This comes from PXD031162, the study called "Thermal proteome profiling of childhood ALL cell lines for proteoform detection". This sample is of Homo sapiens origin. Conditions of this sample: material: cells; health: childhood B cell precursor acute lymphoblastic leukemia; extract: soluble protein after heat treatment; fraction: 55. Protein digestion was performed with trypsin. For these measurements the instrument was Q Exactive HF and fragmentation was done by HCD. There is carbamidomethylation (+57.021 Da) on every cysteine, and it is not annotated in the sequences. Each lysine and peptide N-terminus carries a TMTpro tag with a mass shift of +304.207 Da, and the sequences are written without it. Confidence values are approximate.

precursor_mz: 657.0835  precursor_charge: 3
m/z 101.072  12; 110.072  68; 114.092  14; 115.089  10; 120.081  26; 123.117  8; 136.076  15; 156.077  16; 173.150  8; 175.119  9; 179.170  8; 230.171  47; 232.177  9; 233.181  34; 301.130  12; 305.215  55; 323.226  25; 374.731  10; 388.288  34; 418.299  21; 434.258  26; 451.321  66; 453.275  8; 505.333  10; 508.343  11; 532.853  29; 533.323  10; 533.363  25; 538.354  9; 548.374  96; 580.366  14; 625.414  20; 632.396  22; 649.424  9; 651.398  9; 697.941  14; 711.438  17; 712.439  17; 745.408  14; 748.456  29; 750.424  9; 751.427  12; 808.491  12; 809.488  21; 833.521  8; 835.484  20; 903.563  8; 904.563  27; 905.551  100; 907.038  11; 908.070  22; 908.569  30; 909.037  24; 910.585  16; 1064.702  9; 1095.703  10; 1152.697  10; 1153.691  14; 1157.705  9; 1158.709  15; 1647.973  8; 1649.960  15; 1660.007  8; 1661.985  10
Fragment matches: 451.321 [y(1)+] | 548.374 [y(2)+] | 711.438 [y(3)+] | 808.491 [y(4)+] | 905.551 [y(5)+] | 453.275 [y(5)++] | 434.258 [b(1)+] | 533.323 [b(2)+] | 632.396 [b(3)+] | 1064.702 [b(4)+] | 532.853 [b(4)++] | 505.333 [a(2)+] | 136.076 [Y immonium] | 305.215 [whole tag]
Best match: EVVKPPYPK 0.99
Elemental formula: C75[13C]21H156N14[15N]6O22
Precursor mass error: +2.9 ppm
Cleavages seen: 8 of 8
Precursor neutral mass: 1968.229 Da
Order taken from the database: none